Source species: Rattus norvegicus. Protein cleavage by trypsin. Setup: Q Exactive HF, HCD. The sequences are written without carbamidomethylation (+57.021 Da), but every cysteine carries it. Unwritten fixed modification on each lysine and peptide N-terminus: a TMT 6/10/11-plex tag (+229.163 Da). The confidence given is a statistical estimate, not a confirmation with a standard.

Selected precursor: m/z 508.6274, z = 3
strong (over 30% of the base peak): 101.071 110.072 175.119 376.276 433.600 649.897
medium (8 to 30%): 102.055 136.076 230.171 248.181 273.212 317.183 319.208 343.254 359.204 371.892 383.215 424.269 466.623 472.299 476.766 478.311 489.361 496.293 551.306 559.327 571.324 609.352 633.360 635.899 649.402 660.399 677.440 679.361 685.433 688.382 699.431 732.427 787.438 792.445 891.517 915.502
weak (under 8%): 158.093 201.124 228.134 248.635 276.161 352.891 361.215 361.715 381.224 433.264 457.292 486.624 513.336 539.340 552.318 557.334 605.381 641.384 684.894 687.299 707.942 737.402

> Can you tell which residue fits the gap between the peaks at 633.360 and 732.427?
Gap: 99.067 | Match: valine (V) | Residue mass: 99.068

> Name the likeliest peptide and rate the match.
{"YGTQLVHLAHR": 0.99}

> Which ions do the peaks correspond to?
175.119 (y1), 383.215 (y3), 633.360 (y5), 317.183 (y5++), 732.427 (y6), 551.306 (b3), 679.361 (b4), 792.445 (b5), 891.517 (b6), 158.093 (y1-NH3), 101.071 (imm. Q), 110.072 (imm. H), 136.076 (imm. Y), 230.171 (cleaved tag)

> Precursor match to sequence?
theoretical_mz=508.6263; error=+2.1 ppm.